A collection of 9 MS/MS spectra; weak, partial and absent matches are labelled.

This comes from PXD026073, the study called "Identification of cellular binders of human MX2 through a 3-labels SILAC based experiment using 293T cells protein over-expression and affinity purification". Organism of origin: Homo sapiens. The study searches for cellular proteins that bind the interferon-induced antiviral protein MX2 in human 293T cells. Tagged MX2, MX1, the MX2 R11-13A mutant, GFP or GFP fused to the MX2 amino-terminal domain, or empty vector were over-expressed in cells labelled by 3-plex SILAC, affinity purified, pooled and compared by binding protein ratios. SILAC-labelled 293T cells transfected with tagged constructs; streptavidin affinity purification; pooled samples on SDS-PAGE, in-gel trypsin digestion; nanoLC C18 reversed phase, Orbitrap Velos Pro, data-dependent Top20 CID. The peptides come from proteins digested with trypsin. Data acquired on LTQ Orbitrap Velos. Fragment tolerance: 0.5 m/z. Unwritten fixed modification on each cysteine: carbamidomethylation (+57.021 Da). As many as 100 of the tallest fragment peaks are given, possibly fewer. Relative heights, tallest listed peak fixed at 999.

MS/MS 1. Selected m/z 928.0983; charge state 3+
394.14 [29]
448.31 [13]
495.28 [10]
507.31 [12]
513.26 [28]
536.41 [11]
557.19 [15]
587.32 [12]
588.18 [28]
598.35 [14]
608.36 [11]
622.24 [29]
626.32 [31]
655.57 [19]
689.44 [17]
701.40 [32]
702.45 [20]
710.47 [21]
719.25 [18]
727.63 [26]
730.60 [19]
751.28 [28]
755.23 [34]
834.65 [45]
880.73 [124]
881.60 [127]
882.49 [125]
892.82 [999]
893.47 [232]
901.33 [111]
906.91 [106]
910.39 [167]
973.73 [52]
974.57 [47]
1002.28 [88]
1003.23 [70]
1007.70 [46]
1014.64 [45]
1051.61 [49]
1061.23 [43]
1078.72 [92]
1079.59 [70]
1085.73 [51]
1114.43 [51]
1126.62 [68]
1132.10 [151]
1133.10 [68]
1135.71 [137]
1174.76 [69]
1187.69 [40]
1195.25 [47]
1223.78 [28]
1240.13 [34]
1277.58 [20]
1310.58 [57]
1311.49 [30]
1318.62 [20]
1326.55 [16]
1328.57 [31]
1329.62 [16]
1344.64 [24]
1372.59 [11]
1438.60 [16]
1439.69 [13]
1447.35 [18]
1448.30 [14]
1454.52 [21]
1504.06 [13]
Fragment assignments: 394.14 (y3), 513.26 (b5), 622.24 (y5), 626.32 (b6), 751.28 (y6), 755.23 (b7), 893.47 (b16(2+)), 1007.70 (b18-18(2+)), 1014.64 (y17(2+)), 1078.72 (y18(2+)), 1114.43 (b10), 1126.62 (y19-18(2+)), 1135.71 (y19(2+)), 1195.25 (b21(2+)), 1328.57 (b12), 1329.62 (b12 13C), 1454.52 (y12)
Peptide: AAEQILEDMITIDVENVM(ox)EDICSK
Match confidence: 50%
Could also be: AAEQILEDM(ox)ITIDVENVMEDICSK - 40%
Protein's organism: Homo sapiens; Observed mass: 2781.273 Da

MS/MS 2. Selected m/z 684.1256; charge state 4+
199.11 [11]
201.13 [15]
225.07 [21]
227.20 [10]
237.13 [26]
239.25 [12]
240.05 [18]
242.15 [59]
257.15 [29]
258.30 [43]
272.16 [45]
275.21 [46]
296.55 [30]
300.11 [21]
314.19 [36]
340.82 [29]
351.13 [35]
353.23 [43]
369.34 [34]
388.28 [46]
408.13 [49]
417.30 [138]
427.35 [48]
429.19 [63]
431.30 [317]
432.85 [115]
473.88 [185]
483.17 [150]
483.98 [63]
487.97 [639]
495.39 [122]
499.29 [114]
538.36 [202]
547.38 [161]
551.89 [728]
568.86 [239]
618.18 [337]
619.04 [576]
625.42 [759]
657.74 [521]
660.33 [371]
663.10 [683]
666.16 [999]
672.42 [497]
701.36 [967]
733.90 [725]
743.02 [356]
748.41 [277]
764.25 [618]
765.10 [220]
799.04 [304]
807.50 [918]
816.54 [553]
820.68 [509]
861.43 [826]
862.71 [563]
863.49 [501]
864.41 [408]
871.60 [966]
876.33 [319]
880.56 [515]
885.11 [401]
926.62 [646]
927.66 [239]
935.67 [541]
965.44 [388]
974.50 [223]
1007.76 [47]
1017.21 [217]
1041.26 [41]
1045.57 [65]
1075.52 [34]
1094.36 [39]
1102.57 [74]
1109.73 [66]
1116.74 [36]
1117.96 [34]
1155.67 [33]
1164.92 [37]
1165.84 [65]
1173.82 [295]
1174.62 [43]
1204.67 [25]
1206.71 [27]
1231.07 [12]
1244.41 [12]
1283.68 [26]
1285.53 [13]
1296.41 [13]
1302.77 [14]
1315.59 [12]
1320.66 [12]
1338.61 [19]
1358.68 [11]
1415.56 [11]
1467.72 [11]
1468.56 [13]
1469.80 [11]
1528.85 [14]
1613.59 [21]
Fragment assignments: 201.13 (b2), 257.15 (y2-18), 275.21 (y2), 351.13 (y6(2+)), 388.28 (y3), 431.30 (b8(2+)), 432.85 (y7(2+)), 483.17 (y8(2+)), 487.97 (b9(2+)), 499.29 (y4-17), 538.36 (b5), 547.38 (y9(2+)), 551.89 (b10(2+)), 625.42 (b11(2+)), 701.36 (y6), 743.02 (y12(2+)), 748.41 (b7), 764.25 (b13(2+)), 816.54 (y13(2+)), 861.43 (b8), 880.56 (y14(2+)), 885.11 (b15(2+)), 926.62 (b16-18(2+)), 935.67 (b16(2+)), 965.44 (y8), 974.50 (b9), 1017.21 (b17(2+)), 1045.57 (b18(2+)), 1075.52 (y9-18), 1102.57 (b10), 1109.73 (b19(2+)), 1173.82 (b20(2+)), 1206.71 (y10)
Peptide: ISSHIPLIIQFFMLQTYGQQLQK
Match confidence: 99%
Modified residues: none; Molecular formula: C128H201N31O33S; Precursor error: +0.3 ppm; Protein's organism: Homo sapiens; Observed mass: 2732.473 Da

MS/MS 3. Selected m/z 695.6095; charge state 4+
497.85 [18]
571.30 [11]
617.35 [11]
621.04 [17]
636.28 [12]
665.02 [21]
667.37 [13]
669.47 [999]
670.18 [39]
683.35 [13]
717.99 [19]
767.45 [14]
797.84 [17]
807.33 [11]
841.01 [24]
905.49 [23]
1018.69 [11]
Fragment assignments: 669.47 (b6)
Peptide: LPFTIPELVQASPCRSSDGILYMGK
Match confidence: 60%
Observed mass: 2778.409 Da

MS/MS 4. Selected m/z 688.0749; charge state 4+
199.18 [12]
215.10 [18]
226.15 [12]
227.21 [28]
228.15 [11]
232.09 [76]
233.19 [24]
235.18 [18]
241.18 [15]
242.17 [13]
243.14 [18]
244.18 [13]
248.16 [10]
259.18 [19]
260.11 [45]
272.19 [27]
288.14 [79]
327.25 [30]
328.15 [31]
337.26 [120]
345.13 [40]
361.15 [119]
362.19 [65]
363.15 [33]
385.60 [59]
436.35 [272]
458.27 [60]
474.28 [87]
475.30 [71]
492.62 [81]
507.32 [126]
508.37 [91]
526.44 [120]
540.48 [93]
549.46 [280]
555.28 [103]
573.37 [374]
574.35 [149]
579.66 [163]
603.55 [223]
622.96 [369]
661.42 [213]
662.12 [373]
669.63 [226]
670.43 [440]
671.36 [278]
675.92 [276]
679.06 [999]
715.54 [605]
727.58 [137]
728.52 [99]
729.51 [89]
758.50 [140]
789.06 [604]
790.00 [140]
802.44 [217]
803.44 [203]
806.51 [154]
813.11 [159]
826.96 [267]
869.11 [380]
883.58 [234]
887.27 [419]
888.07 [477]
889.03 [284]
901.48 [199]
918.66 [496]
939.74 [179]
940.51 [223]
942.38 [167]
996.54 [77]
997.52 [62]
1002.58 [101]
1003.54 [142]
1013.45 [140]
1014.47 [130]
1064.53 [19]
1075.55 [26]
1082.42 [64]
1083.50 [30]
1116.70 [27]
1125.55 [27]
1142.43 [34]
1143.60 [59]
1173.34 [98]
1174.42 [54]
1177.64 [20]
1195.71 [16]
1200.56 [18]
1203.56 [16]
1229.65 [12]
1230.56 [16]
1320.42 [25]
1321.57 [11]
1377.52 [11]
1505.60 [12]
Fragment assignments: 337.26 (y5(2+)), 436.35 (y7(2+)), 458.27 (y11(3+)), 507.32 (b9(2+)), 526.44 (y13(3+)), 549.46 (y9(2+)), 579.66 (y14(3+)), 603.55 (y15(3+)), 622.96 (y10(2+)), 715.54 (y12(2+)), 789.06 (y13(2+)), 813.11 (b7), 826.96 (b14(2+)), 869.11 (y14(2+)), 883.58 (b15(2+)), 939.74 (b16(2+)), 942.38 (b8), 996.54 (b9-17), 997.52 (b9-17 13C), 1013.45 (b9), 1173.34 (b10), 1174.42 (b10 13C), 1320.42 (b11), 1321.57 (b11 13C), 1377.52 (b12), 1505.60 (b13)
Peptide: FGSTQEYEACFGQFILTPHIM(ox)TR
Match confidence: 98%
Modified residues: oxidation on M21; Molecular formula: C123H181N31O37S2; Precursor error: +1.0 ppm; Protein's organism: Homo sapiens; Observed mass: 2748.270 Da

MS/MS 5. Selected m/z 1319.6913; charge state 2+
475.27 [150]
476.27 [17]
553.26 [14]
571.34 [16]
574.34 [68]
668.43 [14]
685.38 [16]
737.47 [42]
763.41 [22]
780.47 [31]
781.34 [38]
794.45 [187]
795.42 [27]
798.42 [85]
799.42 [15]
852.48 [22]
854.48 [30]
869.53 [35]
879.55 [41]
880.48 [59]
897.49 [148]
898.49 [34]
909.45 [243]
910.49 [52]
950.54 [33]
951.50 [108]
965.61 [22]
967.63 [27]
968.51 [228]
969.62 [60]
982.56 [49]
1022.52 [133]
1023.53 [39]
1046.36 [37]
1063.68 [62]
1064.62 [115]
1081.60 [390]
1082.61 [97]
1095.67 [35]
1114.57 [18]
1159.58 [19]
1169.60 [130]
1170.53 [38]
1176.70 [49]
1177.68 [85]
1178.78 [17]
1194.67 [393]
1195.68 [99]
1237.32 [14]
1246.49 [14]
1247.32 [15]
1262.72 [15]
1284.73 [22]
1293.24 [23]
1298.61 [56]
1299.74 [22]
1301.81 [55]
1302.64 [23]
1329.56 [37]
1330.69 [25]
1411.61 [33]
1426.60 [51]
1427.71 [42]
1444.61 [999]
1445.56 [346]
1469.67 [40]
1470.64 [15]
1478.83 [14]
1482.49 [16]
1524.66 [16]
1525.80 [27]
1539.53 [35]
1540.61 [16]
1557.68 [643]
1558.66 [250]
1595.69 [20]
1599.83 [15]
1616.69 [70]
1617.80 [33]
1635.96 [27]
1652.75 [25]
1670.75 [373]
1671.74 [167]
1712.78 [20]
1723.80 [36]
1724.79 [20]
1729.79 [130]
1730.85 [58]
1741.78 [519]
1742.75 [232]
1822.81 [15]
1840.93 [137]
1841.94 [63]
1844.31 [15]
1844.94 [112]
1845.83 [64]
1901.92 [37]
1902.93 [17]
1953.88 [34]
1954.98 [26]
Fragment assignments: 475.27 (y4), 476.27 (y4 13C), 574.34 (y5), 737.47 (y6), 780.47 (b7-18), 781.34 (b7-17), 794.45 (y7), 795.42 (y7 13C), 798.42 (b7), 799.42 (b7 13C), 869.53 (a8), 879.55 (b8-18), 880.48 (b8-17), 897.49 (b8), 898.49 (b8 13C), 909.45 (y8), 910.49 (y8 13C), 950.54 (b9-18), 951.50 (b9-17), 968.51 (b9), 969.62 (b9 13C), 1022.52 (y9), 1023.53 (y9 13C), 1063.68 (b10-18), 1064.62 (b10-17), 1081.60 (b10), 1082.61 (b10 13C), 1169.60 (y10), 1170.53 (y10 13C), 1176.70 (b11-18), 1177.68 (b11-17), 1178.78 (b11-17 13C), 1194.67 (b11), 1195.68 (b11 13C), 1329.56 (y11), 1330.69 (y11 13C), 1426.60 (y12-18), 1444.61 (y12), 1445.56 (y12 13C), 1469.67 (b13), 1470.64 (b13 13C), 1557.68 (y13), 1558.66 (y13 13C), 1599.83 (b14-17), 1616.69 (b14), 1617.80 (b14 13C), 1652.75 (y14-18), 1670.75 (y14), 1671.74 (y14 13C), 1712.78 (b15-17), 1723.80 (y15-18), 1729.79 (b15), 1730.85 (b15 13C), 1741.78 (y15), 1742.75 (y15 13C), 1840.93 (y16), 1841.94 (y16 13C), 1844.94 (b16), 1845.83 (b16 13C), 1901.92 (b17), 1902.93 (b17 13C)
Peptide: NIVTEQLVALIDCFLDGYVSQLK
Match confidence: 99%
Modified residues: only the fixed ones; Molecular formula: C119H192N28O37S; Precursor error: -1.6 ppm; Protein's organism: Homo sapiens; Observed mass: 2637.368 Da

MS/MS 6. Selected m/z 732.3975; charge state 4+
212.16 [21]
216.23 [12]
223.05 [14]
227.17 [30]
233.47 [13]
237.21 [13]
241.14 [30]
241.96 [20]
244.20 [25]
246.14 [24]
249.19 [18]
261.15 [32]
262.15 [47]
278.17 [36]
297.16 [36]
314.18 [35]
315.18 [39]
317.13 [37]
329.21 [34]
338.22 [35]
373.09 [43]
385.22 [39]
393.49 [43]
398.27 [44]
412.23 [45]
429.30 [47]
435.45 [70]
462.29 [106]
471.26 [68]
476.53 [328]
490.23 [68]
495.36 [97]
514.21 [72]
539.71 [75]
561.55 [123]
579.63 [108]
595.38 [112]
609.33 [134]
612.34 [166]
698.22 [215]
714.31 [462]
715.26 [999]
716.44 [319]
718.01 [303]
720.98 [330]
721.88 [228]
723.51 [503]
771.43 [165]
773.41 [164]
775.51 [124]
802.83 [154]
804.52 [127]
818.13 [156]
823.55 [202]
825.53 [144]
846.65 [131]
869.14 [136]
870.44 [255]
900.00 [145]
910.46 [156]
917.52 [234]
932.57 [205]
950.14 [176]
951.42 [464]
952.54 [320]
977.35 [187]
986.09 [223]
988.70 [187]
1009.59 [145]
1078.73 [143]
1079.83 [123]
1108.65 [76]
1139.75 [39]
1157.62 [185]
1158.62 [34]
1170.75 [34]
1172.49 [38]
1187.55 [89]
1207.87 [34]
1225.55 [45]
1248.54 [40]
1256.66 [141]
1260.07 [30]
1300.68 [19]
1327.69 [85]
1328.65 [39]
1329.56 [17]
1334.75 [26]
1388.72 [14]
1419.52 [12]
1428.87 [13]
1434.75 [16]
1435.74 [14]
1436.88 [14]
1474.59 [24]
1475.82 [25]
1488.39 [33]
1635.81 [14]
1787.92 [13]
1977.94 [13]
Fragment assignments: 212.16 (b3-18), 476.53 (y8(2+)), 561.55 (y10(2+) or b6), 595.38 (y5-17), 612.34 (y5), 718.01 (b14(2+)), 773.41 (b15-18(2+)), 818.13 (b16(2+)), 846.65 (b17(2+)), 951.42 (y8), 952.54 (y8 13C), 988.70 (b20(2+)), 1078.73 (b11), 1079.83 (b11 13C), 1327.69 (b26(2+)), 1434.75 (b14), 1435.74 (b14 13C), 1475.82 (y14-17)
Peptide: TGAFALLYAAVQEVEAGNGIPELPQLVR
Match confidence: 60%
Observed mass: 2925.561 Da

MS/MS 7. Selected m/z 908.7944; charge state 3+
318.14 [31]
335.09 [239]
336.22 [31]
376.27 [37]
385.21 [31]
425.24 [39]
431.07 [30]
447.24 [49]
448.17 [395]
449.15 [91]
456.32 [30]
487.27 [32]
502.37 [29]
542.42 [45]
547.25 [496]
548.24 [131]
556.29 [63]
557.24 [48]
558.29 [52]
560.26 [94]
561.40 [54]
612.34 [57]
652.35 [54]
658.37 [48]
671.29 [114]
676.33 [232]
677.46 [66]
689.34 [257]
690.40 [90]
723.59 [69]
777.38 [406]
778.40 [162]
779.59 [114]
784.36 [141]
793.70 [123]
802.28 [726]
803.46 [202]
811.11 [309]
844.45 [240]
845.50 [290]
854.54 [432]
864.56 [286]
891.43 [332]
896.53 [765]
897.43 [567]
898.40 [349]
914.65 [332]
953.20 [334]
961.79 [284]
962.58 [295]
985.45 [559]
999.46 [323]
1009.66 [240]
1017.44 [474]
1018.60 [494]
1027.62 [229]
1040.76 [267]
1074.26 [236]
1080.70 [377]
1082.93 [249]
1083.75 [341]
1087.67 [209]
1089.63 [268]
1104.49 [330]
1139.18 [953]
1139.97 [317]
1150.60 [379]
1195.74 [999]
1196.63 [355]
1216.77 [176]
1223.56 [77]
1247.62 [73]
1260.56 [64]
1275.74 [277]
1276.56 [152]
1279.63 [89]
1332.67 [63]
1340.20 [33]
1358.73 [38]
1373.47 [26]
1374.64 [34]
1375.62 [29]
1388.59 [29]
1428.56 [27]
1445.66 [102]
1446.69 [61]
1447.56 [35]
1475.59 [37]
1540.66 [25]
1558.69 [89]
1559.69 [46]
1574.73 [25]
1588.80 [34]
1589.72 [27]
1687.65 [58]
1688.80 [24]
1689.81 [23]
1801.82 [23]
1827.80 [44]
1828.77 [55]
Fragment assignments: 318.14 (y2-17), 335.09 (y2), 376.27 (b3), 431.07 (y3-17), 447.24 (b4), 448.17 (y3), 449.15 (y3 13C), 547.25 (y4), 548.24 (y4 13C), 560.26 (b5), 671.29 (b6-18), 676.33 (y5), 677.46 (y5 13C), 689.34 (b6), 690.40 (b6 13C), 777.38 (y6), 778.40 (y6 13C), 784.36 (b7-18), 811.11 (y13(2+)), 844.45 (b15(2+)), 845.50 (y14-18(2+)), 854.54 (y14(2+)), 961.79 (y16(2+)), 999.46 (b9-18), 1009.66 (y17-18(2+)), 1017.44 (b9), 1018.60 (y17(2+)), 1080.70 (b19-18(2+)), 1082.93 (y18(2+)), 1089.63 (b19(2+)), 1104.49 (b10), 1139.18 (b20(2+)), 1195.74 (b21(2+)), 1223.56 (y21-18(2+)), 1275.74 (b22(2+)), 1279.63 (y10), 1332.67 (b12), 1374.64 (y11-18), 1445.66 (b13), 1446.69 (b13 13C), 1540.66 (b14-18), 1558.69 (b14), 1559.69 (b14 13C)
Peptide: FLDALELSQSPMLLELM(ox)TEVLCR
Match confidence: 95%
Modified residues: oxidation on M17; Molecular formula: C119H198N28O38S3; Precursor error: +1.1 ppm; Protein's organism: Homo sapiens; Observed mass: 2723.361 Da

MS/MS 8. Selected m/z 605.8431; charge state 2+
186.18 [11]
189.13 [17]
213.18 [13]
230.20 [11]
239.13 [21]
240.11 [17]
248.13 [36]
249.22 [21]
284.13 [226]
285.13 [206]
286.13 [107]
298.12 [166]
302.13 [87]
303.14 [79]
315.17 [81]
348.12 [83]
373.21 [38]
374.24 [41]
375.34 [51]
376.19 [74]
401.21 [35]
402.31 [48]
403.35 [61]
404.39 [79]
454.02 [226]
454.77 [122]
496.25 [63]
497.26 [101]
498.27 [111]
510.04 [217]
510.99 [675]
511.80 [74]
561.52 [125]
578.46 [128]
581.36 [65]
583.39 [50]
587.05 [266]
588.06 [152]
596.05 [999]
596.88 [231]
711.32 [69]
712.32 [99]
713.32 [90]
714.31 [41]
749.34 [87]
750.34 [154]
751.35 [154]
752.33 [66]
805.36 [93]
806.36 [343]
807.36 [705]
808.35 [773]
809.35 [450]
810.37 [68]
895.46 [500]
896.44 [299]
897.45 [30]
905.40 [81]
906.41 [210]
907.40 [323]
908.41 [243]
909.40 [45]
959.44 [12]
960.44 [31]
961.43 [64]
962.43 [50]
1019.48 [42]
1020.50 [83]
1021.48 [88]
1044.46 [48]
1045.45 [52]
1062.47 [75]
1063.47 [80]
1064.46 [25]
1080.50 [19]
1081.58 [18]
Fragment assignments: no assignments
Peptide: unknown
Observed mass: 1209.672 Da

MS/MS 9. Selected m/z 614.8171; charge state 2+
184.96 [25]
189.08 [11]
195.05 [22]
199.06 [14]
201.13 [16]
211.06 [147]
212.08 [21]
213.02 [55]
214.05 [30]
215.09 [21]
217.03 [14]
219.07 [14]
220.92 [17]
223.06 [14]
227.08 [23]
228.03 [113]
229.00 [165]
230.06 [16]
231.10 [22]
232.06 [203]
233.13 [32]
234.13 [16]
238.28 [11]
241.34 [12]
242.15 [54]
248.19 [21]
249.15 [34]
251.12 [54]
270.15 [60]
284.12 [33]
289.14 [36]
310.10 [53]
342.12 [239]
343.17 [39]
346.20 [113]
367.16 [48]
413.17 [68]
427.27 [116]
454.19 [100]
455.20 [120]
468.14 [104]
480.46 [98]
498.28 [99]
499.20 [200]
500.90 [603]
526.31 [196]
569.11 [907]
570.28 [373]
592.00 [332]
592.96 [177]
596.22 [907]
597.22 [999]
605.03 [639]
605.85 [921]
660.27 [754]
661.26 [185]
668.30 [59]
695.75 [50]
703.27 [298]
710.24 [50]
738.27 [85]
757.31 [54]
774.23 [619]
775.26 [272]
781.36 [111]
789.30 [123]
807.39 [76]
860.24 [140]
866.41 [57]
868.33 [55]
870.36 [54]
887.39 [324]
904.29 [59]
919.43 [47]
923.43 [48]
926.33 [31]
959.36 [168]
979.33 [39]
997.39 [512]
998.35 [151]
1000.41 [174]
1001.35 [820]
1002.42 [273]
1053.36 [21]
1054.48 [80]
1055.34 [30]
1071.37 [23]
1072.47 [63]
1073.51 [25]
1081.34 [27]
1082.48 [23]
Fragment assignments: 211.06 (b2-17), 228.03 (b2), 232.06 (y2), 454.19 (b4), 499.20 (b9(2+)), 569.11 (b5), 570.28 (b5 13C), 605.85 (prec-18(2+)), 660.27 (y6), 661.26 (y6 13C), 668.30 (b6), 757.31 (y7-18), 775.26 (y7), 781.36 (b7), 868.33 (b8), 904.29 (y8), 979.33 (b9-18), 997.39 (b9), 998.35 (b9 13C), 1001.35 (y9), 1002.42 (y9 13C), 1054.48 (b10), 1055.34 (b10 13C)
Peptide: ARPEDVISEGR
Match confidence: 98%
Modified residues: none; Molecular formula: C50H85N17O19; Precursor error: -0.9 ppm; Protein's organism: Homo sapiens; Observed mass: 1227.620 Da